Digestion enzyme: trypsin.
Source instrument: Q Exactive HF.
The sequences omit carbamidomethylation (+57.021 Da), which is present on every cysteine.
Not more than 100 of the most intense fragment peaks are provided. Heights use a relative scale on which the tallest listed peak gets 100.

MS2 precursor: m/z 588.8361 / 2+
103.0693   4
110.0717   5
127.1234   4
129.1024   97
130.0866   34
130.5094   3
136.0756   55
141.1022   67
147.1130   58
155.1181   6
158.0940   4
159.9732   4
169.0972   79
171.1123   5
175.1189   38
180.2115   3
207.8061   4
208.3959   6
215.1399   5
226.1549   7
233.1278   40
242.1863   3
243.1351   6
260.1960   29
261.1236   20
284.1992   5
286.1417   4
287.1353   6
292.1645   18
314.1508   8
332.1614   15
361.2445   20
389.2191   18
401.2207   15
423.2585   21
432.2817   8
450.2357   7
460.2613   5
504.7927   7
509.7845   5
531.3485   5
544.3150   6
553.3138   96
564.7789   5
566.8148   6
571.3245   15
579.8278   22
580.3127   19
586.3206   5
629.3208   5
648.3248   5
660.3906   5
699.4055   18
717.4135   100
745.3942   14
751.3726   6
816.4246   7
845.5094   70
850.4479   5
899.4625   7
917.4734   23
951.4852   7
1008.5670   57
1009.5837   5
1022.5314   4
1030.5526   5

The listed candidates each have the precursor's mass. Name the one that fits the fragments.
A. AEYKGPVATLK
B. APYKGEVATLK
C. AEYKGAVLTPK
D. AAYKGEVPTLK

The answer is B. Matched b and y ion counts: 10 for A, 19 for B, 3 for C and 7 for D.

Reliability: almost certain, 99%
Marked peaks: y(1)-18 = 129.1024, y(1)-17 = 130.0866, Y immonium = 136.0756, a(2) = 141.1022, y(1) = 147.1130, b(2) = 169.0972, internal-VA = 171.1123, internal-TL = 215.1399, internal-PY-28 = 233.1278, y(2)-18 = 242.1863, y(2) = 260.1960, internal-PY = 261.1236, internal-GEV = 286.1417, internal-YK = 292.1645, b(3)-18 = 314.1508, b(3) = 332.1614, y(3) = 361.2445, internal-PYK = 389.2191, y(8)^2+ = 423.2585, y(4) = 432.2817, b(9)-18^2+ = 450.2357, b(4) = 460.2613, y(9)^2+ = 504.7927, y(5) = 531.3485, y(10)-18^2+ = 544.3150, y(10)^2+ = 553.3138, parent-18^2+ = 579.8278, parent-17^2+ = 580.3127, y(6) = 660.3906, y(7)-18 = 699.4055, y(7) = 717.4135, b(7) = 745.3942, b(8) = 816.4246, y(8) = 845.5094, b(9)-18 = 899.4625, b(9) = 917.4734, y(9) = 1008.5670, b(10) = 1030.5526